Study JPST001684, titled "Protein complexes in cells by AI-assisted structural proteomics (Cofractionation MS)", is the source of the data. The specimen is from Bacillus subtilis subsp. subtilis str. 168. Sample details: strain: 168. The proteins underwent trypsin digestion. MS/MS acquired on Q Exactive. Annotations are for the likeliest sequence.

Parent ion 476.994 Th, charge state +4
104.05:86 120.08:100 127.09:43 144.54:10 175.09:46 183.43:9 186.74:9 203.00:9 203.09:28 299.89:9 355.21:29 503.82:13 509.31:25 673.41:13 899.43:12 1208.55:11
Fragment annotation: y3 +HAK 355.21 | y8 899.43 | b6 673.41 | b5-NH3 509.31 | internal MA-CO 175.09 | internal MA 203.09 | imm(M) 104.05 | imm(F) 120.08
Sequence: KAVLNFMAMMENAVHAK
Reliability: 0.60
Measured neutral mass: 1903.947 Da